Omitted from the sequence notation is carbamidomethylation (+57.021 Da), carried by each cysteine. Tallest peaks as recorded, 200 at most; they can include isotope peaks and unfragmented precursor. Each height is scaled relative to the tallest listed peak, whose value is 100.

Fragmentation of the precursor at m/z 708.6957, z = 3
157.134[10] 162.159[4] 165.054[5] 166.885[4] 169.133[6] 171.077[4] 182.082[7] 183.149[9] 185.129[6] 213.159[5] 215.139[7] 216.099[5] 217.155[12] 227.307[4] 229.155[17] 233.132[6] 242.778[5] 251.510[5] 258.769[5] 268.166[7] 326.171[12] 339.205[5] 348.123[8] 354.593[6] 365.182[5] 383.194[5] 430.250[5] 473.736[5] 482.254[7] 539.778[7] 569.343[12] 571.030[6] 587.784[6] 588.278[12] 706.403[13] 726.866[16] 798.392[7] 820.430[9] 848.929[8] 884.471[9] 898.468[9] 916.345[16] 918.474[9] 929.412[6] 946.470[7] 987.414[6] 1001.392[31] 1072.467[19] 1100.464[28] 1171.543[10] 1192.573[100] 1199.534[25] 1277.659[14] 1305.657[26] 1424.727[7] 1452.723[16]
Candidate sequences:
* RELGLHQENDLFPIDNTL (fairly confident, 90%)
Molecular formula: C93H146N26O31
Theoretical neutral mass: 2123.0647 Da
Mass error: +0.3 ppm
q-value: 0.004
Taxon: Caenorhabditis elegans
Precursor neutral mass: 2123.065 Da
Residues the ladder does not order: R1-L5, Q7-E8, N9-D10, P13-N16, T17-L18
Explained peaks: 215.139 (y2-H2O), 326.171 (internal PID), 473.736 (b8-NH3++), 482.254 (b8++), 569.343 (b5), 587.784 (b10-H2O++), 588.278 (b10-NH3++), 706.403 (b6), 726.866 (b12++), 946.470 (b16++), 1192.573 (b10), 1277.659 (a11), 1305.657 (b11), 1424.727 (a12), 1452.723 (b12)

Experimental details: Source organism: Caenorhabditis elegans. Sample details: strain: syp-4::ha(ie29); gfp::cosa-1(meIs8); genotype: HA-tagged SYP-4, GFP-tagged COSA-1; material: meiotic nuclei from germline; time: young adult (48 hours after L1); medium: peptone-enriched nematode growth medium with E. coli OP50; treatment: bait: anti-HA antibody (SYP-4::HA); extract: anti-HA immunoprecipitation, in-gel digestion. The proteins underwent chymotrypsin digestion.